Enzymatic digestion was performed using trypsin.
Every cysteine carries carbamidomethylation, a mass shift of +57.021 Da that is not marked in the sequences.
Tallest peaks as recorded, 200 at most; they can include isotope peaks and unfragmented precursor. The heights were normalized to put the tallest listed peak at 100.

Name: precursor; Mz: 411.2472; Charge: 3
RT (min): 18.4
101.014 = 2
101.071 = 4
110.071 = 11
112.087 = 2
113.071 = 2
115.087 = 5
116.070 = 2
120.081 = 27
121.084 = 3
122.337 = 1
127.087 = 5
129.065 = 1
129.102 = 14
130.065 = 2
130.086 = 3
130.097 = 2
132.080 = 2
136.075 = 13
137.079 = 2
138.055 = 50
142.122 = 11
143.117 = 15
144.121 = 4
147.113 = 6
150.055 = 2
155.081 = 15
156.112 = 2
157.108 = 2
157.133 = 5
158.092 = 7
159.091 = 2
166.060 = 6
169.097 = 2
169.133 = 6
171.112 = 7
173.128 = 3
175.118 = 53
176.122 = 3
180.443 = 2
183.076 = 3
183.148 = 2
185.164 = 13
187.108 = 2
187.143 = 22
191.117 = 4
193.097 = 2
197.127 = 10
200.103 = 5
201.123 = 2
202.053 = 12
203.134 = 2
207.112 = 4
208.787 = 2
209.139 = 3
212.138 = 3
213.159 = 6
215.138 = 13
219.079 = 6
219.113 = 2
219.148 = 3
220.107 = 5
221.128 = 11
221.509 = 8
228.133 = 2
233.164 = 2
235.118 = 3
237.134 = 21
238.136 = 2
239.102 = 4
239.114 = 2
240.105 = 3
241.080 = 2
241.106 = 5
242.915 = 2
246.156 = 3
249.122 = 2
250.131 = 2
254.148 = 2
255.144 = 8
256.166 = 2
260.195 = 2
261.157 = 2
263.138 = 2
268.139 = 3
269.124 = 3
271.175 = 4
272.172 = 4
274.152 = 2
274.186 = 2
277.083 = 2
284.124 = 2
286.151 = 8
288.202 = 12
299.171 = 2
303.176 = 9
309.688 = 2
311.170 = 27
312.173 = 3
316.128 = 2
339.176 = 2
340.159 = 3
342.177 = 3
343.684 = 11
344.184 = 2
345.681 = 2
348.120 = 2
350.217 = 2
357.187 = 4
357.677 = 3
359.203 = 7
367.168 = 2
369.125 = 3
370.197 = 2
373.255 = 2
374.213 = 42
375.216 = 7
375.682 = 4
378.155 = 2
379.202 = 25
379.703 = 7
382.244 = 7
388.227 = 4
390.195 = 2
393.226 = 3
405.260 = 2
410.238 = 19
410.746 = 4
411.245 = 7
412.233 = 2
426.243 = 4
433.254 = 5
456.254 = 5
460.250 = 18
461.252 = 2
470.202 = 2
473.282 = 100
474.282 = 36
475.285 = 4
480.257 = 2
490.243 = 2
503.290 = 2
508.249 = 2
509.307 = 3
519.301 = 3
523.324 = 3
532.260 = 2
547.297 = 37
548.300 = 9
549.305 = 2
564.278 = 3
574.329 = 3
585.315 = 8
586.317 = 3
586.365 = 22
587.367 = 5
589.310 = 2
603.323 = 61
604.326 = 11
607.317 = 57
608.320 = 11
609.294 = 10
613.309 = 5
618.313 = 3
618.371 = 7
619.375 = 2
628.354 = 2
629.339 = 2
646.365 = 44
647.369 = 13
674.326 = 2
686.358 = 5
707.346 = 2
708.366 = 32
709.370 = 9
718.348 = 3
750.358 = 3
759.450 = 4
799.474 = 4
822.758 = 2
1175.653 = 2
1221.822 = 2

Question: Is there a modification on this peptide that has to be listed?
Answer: No.

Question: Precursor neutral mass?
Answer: Mass (neutral) 1230.720 Da, computed as (m/z − 1.00728) × 3.

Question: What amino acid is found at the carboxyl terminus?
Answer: It is arginine (R).

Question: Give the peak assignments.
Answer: 175.12 [y1 +R], 303.18 [y2 +Q], 374.21 [y3 +A], 473.28 [y4 +V], 586.37 [y5 +L], 799.47 [y7 +NV], 237.13 [b2 +VH], 433.25 [b4 +PV], 547.30 [b5 +N], 274.15 [b5++], 646.37 [b6 +V], 759.45 [b7 +L], 157.11 [y1-H2O], 158.09 [y1-NH3], 286.15 [y2-NH3], 357.19 [y3-NH3], 456.25 [y4-NH3], 628.35 [b6-H2O], 629.34 [b6-NH3], 209.14 [a2], 405.26 [a4], 519.30 [a5], 618.37 [a6], 411.25 [precursor+++], 299.17 [VAQ internal], 311.17 [PVN internal], 410.24 [PVNV internal], 523.32 [PVNVL internal], 101.07 [imm Q], 110.07 [imm H], 112.09 [imm R-NH3], 176.12 [y1 M+1], 238.14 [b2 M+1], 312.17 [PVN internal M+1], 375.22 [y3 M+1], 474.28 [y4 M+1], 475.29 [y4 M+2], 548.30 [b5 M+1], 549.31 [b5 M+2], 587.37 [y5 M+1], 619.38 [a6 M+1], 647.37 [b6 M+1]

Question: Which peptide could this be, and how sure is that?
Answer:
* VHPVNVLVAQR (prob. 99%)

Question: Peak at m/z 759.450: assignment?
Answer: m/z 759.450 is assigned as b7, that is, the first 7 residues (VHPVNVL), charge 1+.

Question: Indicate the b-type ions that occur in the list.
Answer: b2, b4, b5, b6 and b7.

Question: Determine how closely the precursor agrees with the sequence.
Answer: theoretical_mz=411.2472; error=+0.1 ppm.